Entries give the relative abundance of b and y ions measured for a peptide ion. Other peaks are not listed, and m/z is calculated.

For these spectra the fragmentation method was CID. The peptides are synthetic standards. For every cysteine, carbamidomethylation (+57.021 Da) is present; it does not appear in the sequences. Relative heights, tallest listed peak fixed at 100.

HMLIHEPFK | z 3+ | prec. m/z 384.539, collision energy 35
pico 147.113 intens. 10.9 "y1"
pico 191.599 intens. 0.1 "b3^2"
pico 196.121 intens. 1.4 "y3^2"
pico 248.141 intens. 0.1 "b4^2"
pico 260.642 intens. 0.3 "y4^2"
pico 269.107 intens. 14.6 "b2"
pico 294.181 intens. 11.5 "y2"
pico 316.671 intens. 100.0 "b5^2"
pico 329.171 intens. 29.0 "y5^2"
pico 381.192 intens. 0.1 "b6^2"
pico 382.191 intens. 0.1 "b3"
pico 391.234 intens. 32.1 "y3"
pico 429.718 intens. 35.1 "b7^2"
pico 442.255 intens. 8.6 "y7^2"
pico 495.275 intens. 57.0 "b4"
pico 503.252 intens. 60.4 "b8^2"
pico 507.776 intens. 17.3 "y8^2"
pico 520.277 intens. 23.4 "y4"
pico 632.334 intens. 12.1 "b5"
pico 657.336 intens. 8.0 "y5"
pico 761.376 intens. 13.5 "b6"
pico 770.420 intens. 2.4 "y6"
pico 858.429 intens. 0.1 "b7"
pico 883.504 intens. 0.5 "y7"

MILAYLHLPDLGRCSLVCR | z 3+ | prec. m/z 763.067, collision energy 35
pico 245.132 intens. 5.4 "b2"
pico 274.155 intens. 0.4 "y4^2"
pico 335.150 intens. 0.7 "y2"
pico 358.216 intens. 10.5 "b3"
pico 397.686 intens. 0.2 "y6^2"
pico 429.253 intens. 5.5 "b4"
pico 434.218 intens. 1.2 "y3"
pico 478.275 intens. 0.9 "b8^2"
pico 504.247 intens. 1.7 "y8^2"
pico 547.302 intens. 2.6 "y4"
pico 560.789 intens. 100.0 "y9^2"
pico 584.315 intens. 1.6 "b10^2"
pico 592.316 intens. 13.5 "b5"
pico 618.303 intens. 2.8 "y10^2"
pico 634.334 intens. 3.9 "y5"
pico 666.829 intens. 52.1 "y11^2"
pico 669.368 intens. 3.1 "b12^2"
pico 705.400 intens. 9.3 "b6"
pico 723.371 intens. 30.2 "y12^2"
pico 747.419 intens. 4.0 "b13^2"
pico 791.901 intens. 77.1 "y13^2"
pico 794.365 intens. 1.6 "y6"
pico 827.434 intens. 0.4 "b14^2"
pico 842.459 intens. 11.0 "b7"
pico 848.443 intens. 54.6 "y14^2"
pico 870.950 intens. 2.9 "b15^2"
pico 927.492 intens. 4.0 "b16^2"
pico 929.974 intens. 61.3 "y15^2"
pico 950.466 intens. 2.0 "y7"
pico 955.543 intens. 15.9 "b8"
pico 965.493 intens. 47.3 "y16^2"
pico 1007.487 intens. 1.3 "y8"
pico 1022.035 intens. 65.3 "y17^2"
pico 1052.596 intens. 5.8 "b9"
pico 1057.041 intens. 1.6 "b18^2"
pico 1120.571 intens. 4.4 "y9"
pico 1167.623 intens. 18.7 "b10"
pico 1235.598 intens. 0.5 "y10"
pico 1280.707 intens. 0.8 "b11"
pico 1332.651 intens. 0.2 "y11"
pico 1582.794 intens. 0.2 "y13"

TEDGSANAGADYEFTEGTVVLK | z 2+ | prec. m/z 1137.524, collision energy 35
pico 346.124 intens. 0.7 "b3"
pico 359.265 intens. 7.8 "y3"
pico 403.146 intens. 1.1 "b4"
pico 458.334 intens. 2.9 "y4"
pico 490.178 intens. 1.6 "b5"
pico 559.381 intens. 2.7 "y5"
pico 561.215 intens. 1.8 "b6"
pico 616.403 intens. 12.9 "y6"
pico 643.337 intens. 0.6 "y11^2"
pico 675.258 intens. 5.1 "b7"
pico 736.369 intens. 0.3 "y13^2"
pico 745.445 intens. 8.8 "y7"
pico 746.295 intens. 15.2 "b8"
pico 800.399 intens. 1.4 "y15^2"
pico 803.317 intens. 3.7 "b9"
pico 846.493 intens. 18.7 "y8"
pico 857.420 intens. 8.1 "y16^2"
pico 874.354 intens. 5.5 "b10"
pico 936.455 intens. 2.5 "y18^2"
pico 964.965 intens. 2.9 "y19^2"
pico 989.381 intens. 10.2 "b11"
pico 993.562 intens. 25.5 "y9"
pico 1087.000 intens. 0.8 "y21^2"
pico 1122.604 intens. 19.7 "y10"
pico 1152.444 intens. 1.2 "b12"
pico 1281.487 intens. 5.8 "b13"
pico 1285.667 intens. 19.4 "y11"
pico 1400.694 intens. 26.9 "y12"
pico 1428.555 intens. 2.9 "b14"
pico 1471.731 intens. 9.7 "y13"
pico 1528.753 intens. 39.8 "y14"
pico 1529.603 intens. 100.0 "b15"
pico 1599.790 intens. 15.3 "y15"
pico 1658.645 intens. 2.1 "b16"
pico 1713.833 intens. 10.8 "y16"
pico 1715.667 intens. 13.8 "b17"
pico 1784.870 intens. 1.2 "y17"
pico 1816.714 intens. 0.4 "b18"
pico 1871.902 intens. 0.7 "y18"
pico 1915.783 intens. 1.3 "b19"
pico 1928.924 intens. 0.2 "y19"

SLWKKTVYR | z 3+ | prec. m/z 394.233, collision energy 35
pico 169.595 intens. 0.1 "y2^2"
pico 175.119 intens. 1.4 "y1"
pico 201.123 intens. 11.5 "b2"
pico 219.129 intens. 1.8 "y3^2"
pico 258.152 intens. 0.1 "b4^2"
pico 269.653 intens. 3.8 "y4^2"
pico 322.200 intens. 2.7 "b5^2"
pico 333.700 intens. 2.6 "y5^2"
pico 338.182 intens. 17.7 "y2"
pico 372.724 intens. 4.7 "b6^2"
pico 387.203 intens. 1.7 "b3"
pico 397.748 intens. 0.9 "y6^2"
pico 422.258 intens. 1.0 "b7^2"
pico 437.251 intens. 14.2 "y3"
pico 490.787 intens. 100.0 "y7^2"
pico 515.298 intens. 1.3 "b4"
pico 538.298 intens. 9.8 "y4"
pico 547.329 intens. 4.6 "y8^2"
pico 643.393 intens. 14.8 "b5"
pico 666.393 intens. 9.7 "y5"
pico 744.440 intens. 0.2 "b6"
pico 794.488 intens. 0.4 "y6"
pico 843.509 intens. 0.1 "b7"

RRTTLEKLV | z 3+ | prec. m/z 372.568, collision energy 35
pico 118.086 intens. 14.6 "y1"
pico 157.108 intens. 2.4 "b2^2"
pico 180.136 intens. 7.0 "y3^2"
pico 207.632 intens. 0.8 "b3^2"
pico 231.170 intens. 14.1 "y2"
pico 244.658 intens. 0.2 "y4^2"
pico 258.156 intens. 3.0 "b4^2"
pico 313.210 intens. 2.9 "b2"
pico 314.698 intens. 6.8 "b5^2"
pico 351.723 intens. 36.1 "y6^2"
pico 359.265 intens. 3.1 "y3"
pico 379.219 intens. 15.9 "b6^2"
pico 414.257 intens. 1.3 "b3"
pico 443.267 intens. 100.0 "b7^2"
pico 480.298 intens. 5.4 "y8^2"
pico 488.308 intens. 2.4 "y4"
pico 499.809 intens. 86.3 "b8^2"
pico 601.392 intens. 0.9 "y5"
pico 628.389 intens. 2.8 "b5"
pico 702.440 intens. 0.3 "y6"
pico 757.432 intens. 0.3 "b6"
pico 803.487 intens. 0.1 "y7"
pico 885.526 intens. 0.3 "b7"

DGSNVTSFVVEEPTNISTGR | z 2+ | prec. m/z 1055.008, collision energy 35
pico 333.188 intens. 1.3 "y3"
pico 374.131 intens. 0.7 "b4"
pico 420.220 intens. 19.0 "y4"
pico 473.199 intens. 5.4 "b5"
pico 533.304 intens. 7.2 "y5"
pico 552.270 intens. 0.1 "y10^2"
pico 574.247 intens. 3.2 "b6"
pico 601.804 intens. 0.3 "y11^2"
pico 647.347 intens. 3.8 "y6"
pico 651.338 intens. 0.2 "y12^2"
pico 661.279 intens. 3.2 "b7"
pico 748.395 intens. 2.0 "y7"
pico 768.389 intens. 0.7 "y14^2"
pico 808.347 intens. 11.1 "b8"
pico 818.912 intens. 0.3 "y15^2"
pico 845.448 intens. 100.0 "y8"
pico 868.447 intens. 0.5 "y16^2"
pico 907.416 intens. 29.3 "b9"
pico 925.468 intens. 1.0 "y17^2"
pico 968.984 intens. 1.8 "y18^2"
pico 974.490 intens. 60.6 "y9"
pico 997.495 intens. 2.0 "y19^2"
pico 1006.484 intens. 25.9 "b10"
pico 1103.533 intens. 64.8 "y10"
pico 1135.527 intens. 26.5 "b11"
pico 1202.601 intens. 77.6 "y11"
pico 1264.569 intens. 41.1 "b12"
pico 1301.670 intens. 33.7 "y12"
pico 1361.622 intens. 0.9 "b13"
pico 1448.738 intens. 13.1 "y13"
pico 1462.670 intens. 1.9 "b14"
pico 1535.770 intens. 12.3 "y14"
pico 1576.713 intens. 2.4 "b15"
pico 1636.818 intens. 17.0 "y15"
pico 1689.797 intens. 18.9 "b16"
pico 1735.886 intens. 0.7 "y16"
pico 1776.829 intens. 2.6 "b17"
pico 1877.876 intens. 1.8 "b18"
pico 1934.898 intens. 0.8 "b19"
pico 1936.961 intens. 0.2 "y18"